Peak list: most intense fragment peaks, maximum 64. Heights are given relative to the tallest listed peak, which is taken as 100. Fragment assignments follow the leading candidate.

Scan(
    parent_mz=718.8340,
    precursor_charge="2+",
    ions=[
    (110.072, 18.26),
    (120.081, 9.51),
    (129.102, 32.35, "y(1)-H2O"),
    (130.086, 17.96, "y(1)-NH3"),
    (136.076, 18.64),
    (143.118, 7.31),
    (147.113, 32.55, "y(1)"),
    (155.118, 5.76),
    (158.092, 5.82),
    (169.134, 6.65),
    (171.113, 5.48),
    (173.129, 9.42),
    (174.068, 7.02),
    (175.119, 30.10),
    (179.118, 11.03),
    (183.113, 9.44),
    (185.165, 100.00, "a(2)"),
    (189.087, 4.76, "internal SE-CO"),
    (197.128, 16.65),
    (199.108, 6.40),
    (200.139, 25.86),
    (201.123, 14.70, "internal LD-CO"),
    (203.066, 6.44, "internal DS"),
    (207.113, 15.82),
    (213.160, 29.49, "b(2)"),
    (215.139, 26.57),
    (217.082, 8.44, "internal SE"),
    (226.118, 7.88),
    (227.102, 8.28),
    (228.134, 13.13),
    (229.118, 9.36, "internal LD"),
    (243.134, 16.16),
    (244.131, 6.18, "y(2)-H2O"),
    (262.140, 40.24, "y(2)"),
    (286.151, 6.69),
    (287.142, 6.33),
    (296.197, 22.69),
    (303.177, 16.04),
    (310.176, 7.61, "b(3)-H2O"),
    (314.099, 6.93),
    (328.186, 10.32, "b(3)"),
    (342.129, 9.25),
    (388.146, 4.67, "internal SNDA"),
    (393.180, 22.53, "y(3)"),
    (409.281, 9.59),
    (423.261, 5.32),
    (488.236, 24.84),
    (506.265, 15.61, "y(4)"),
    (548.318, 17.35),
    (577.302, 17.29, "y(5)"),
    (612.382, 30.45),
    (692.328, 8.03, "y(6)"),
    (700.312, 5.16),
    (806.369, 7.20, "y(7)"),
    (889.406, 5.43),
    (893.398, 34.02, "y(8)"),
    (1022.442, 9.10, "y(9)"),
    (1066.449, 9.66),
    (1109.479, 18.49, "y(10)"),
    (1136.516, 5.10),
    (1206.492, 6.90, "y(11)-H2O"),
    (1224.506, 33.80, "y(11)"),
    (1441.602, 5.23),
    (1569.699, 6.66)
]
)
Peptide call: VLDSESNDALMDK (99%)
Chemical formula: C58H97N15O25S; Theoretical neutral mass: 1435.6501 Da; Order not shown by the fragments: V1-L2

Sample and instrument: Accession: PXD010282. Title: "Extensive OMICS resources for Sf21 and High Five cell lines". The study covers Spodoptera frugiperda and Trichoplusia ni. Sample details: strain: Sf21; material: cells; extract: tryptic peptides, high pH reversed-phase prefractionated; method: MaxQuant Andromeda peak list, HCD FTMS. Digestion was done with trypsin. Charge deconvolution was applied to those fragments whose charge was readable.